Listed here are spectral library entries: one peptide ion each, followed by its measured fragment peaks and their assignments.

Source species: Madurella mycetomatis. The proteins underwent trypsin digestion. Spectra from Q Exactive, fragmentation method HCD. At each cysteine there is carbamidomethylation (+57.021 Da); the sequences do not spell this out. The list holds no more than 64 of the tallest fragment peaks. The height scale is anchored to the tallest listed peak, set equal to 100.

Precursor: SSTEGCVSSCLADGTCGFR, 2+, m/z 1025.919
146.775 6
151.726 8
159.797 7
175.118 14 y1
218.059 12 internal-GC
231.099 14 internal-TE
240.096 13
243.323 8
246.970 8
258.108 15 b3-H2O
327.126 10
332.155 9
426.163 12
593.883 13
639.457 12
689.285 13
697.311 100 y6
799.207 11
812.332 21 y7
883.376 25 y8
996.443 15 y9
1156.490 25 y10
1243.516 24 y11
1313.481 15
1330.553 83 y12
1429.614 25 y13
1646.692 16 y15
ID confidence: 99%

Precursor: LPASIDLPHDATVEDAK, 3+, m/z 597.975
141.102 73 internal-PA-CO
143.117 14
147.113 46 y1
158.093 14
159.076 42 internal-AS
159.090 13
169.097 64 internal-PA
173.091 15 internal-AT
173.129 44
175.119 32
183.149 45 a2
186.124 14
187.071 12 internal-DA
187.108 18
200.139 15 y2-H2O
201.087 15
201.123 50 y2-NH3
211.144 33 b2
215.138 14
218.150 96 y2
221.129 39
229.118 23 internal-ID
235.120 43 internal-PH
238.118 26 internal-PAS-H2O
249.124 16
253.093 29 internal-HD
254.150 35
256.129 33 internal-PAS
316.150 58 y3-NH3
333.177 27 y3
341.218 20
350.146 37 internal-PHD
351.206 13 b4-H2O
352.125 11
369.175 14
385.244 20
387.188 34 internal-ASID
421.184 17 internal-PHDA
462.223 20 y4
466.229 14
473.742 13
484.239 30 internal-PASID
493.233 45 y9^2+
541.759 25 y10^2+
542.263 34 y10^2+ isotope
561.287 14 y5
603.288 23
621.303 18 internal-PHDATV
625.308 14
662.333 17 y6
733.367 41 y7
762.370 16
768.308 22
791.386 16 y15^2+
834.408 20
846.440 14
848.394 71 y8
863.422 12
865.365 38
944.508 35
985.460 44 y9
1082.513 100 y10
1294.582 16
1295.356 13
ID confidence: 99%